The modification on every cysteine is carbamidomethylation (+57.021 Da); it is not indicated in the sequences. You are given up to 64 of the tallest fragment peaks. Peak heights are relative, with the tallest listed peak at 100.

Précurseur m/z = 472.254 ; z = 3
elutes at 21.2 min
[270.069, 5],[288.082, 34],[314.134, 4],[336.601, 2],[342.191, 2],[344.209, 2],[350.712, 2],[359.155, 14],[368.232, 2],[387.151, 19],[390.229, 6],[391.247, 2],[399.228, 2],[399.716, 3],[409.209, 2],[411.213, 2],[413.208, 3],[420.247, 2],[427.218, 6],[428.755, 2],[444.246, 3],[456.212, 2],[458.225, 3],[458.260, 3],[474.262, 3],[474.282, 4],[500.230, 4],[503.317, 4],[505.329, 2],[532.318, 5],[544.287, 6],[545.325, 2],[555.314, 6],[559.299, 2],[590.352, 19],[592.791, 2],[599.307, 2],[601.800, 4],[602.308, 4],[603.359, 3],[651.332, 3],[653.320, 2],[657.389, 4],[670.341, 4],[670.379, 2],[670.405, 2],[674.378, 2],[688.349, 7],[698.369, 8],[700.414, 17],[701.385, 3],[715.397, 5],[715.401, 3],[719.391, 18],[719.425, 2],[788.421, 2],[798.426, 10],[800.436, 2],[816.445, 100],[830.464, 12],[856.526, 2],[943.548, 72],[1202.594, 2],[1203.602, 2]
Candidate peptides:
  IVN(deam)GDVPESLKDK - very high
Modifications: deamidation on N3
Molecular formula: C61H103N15O23
Monoisotopic mass: 1413.7351 Da
Cleavages seen: 9 of 12
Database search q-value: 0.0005
Taxon: Brucella abortus
Peak labels: 288.082 [int(N(deam)GD)] | 314.134 [int(PES)] | 387.151 [int(VN(deam)GD)] | 390.229 [y3+] | 399.716 [y7-H2O++] | 427.218 [int(PESL)] | 444.246 [int(SLKD)] | 458.260 [y8++] | 500.230 [b5+] | 503.317 [y4+] | 544.287 [y10++] | 555.314 [int(PESLK)] | 590.352 [y5+] | 592.791 [y11-H2O++] | 599.307 [b6+] | 601.800 [y11++] | 651.332 [y12++] | 670.341 [int(PESLKD)] | 701.385 [y6-H2O+] | 719.391 [y6+] | 798.426 [y7-H2O+] | 816.445 [y7+] | 1202.594 [y11+] | 1203.602 [y11+ iso1]

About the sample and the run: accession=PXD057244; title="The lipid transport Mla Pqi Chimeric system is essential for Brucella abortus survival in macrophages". Taxonomy: Brucella abortus. Sample details: material: cell lysate; extract: Strep-tag affinity pull-down of MpcA (MagStrep XT beads). Protein digestion was performed with trypsin. The mass spectrometer used for acquisition was timsTOF Pro.